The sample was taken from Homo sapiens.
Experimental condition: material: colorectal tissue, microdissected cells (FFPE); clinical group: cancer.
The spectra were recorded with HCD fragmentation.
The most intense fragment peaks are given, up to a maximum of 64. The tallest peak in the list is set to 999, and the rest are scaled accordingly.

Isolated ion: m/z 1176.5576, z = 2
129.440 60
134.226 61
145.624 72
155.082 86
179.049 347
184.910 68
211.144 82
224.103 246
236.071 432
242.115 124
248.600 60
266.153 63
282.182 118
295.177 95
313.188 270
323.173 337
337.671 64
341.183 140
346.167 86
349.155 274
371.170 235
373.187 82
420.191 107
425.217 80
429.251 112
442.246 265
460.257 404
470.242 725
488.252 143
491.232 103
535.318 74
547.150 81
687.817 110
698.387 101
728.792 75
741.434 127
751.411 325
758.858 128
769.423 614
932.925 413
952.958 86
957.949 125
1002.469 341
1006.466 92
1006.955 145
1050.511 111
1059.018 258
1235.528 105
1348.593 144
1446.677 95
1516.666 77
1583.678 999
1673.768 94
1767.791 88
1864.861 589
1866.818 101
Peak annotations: y(1) (179.05), y(2) (236.07), y(3) (349.16), y(4) (420.19), y(5) (491.23), y(15) (1583.68), y(17) (1767.79), y(18) (1864.86), y(18)++ (932.93), y(19)++ (1006.47), b(2) (155.08), b(3) (242.12), b(4) (341.18), b(5) (488.25), b(7) (698.39), b(8) (769.42), b(16) (1673.77), b(20)++ (1002.47), b(21)++ (1059.02), b(3)-H2O (224.10), b(4)-H2O (323.17), b(5)-H2O (470.24), b(8)-H2O (751.41), b(19)-H2O++ (957.95), b(21)-NH3++ (1050.51), a(4) (313.19), a(5) (460.26), a(8) (741.43), int(PL) (211.14), int(PLA) (282.18), int(FPLA) (429.25)
Top hit: GPSVFPLAPC[Carbamidomethyl]SRSTSESTAALGC[Carbamidomethyl] - firm, 99%
Chemical formula: C98H158N28O35S2 | Error: +5.1 ppm | Matched intensity: 77% | Backbone bonds with an ion: 13 of 22 | Precursor neutral mass: 2351.101 Da | Residues the ladder does not order: G1-P2, P9-E16, S17-T18